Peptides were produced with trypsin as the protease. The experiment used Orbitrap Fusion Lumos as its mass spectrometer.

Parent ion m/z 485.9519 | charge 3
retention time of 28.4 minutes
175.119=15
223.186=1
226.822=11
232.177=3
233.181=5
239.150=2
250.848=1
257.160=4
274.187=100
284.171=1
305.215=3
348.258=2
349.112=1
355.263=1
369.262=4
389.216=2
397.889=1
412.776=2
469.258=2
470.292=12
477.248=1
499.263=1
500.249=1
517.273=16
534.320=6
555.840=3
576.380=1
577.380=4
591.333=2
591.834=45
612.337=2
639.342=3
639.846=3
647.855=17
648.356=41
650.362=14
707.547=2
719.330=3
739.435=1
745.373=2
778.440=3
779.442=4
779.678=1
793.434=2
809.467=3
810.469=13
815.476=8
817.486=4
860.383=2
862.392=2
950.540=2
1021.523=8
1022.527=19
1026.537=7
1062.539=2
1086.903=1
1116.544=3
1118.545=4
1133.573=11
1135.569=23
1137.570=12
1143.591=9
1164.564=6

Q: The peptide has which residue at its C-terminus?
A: The residue is arginine (R).

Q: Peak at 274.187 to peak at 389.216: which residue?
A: Here the gap is 115.029, a match for asparagine (N) with deamidation with its residue mass of 115.027.

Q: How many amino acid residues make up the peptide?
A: Residue count: 7.

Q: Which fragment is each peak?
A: y_1 +R 175.12 | y_2 +V 274.19 | y_3 +N[+0.9840] 389.22 | y_4 +Q 517.27 | y_6 +SD 719.33 | b_1(2+) +[+304.2071]-K[+304.2071] 369.26 | b_2(2+) +S 412.78 | b_3(2+) +D 470.29 | b_4(2+) +Q 534.32 | b_5(2+) +N[+0.9840] 591.83 | y_2-NH3 257.16 | y_4-H2O 499.26 | y_4-NH3 500.25 | intact tag 305.22

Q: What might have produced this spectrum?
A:
  [+304.2071]-K[+304.2071]SDQN[+0.9840]VR (prob. 0.99)

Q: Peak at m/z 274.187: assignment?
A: The signal at m/z 274.187 is annotated y_2: the last 2 residues (VR), charge 1+.

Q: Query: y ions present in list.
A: y1, y2, y3, y4 and y6.

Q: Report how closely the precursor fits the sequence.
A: The mass error is 0.0 ppm, as the calculated m/z is 485.9519.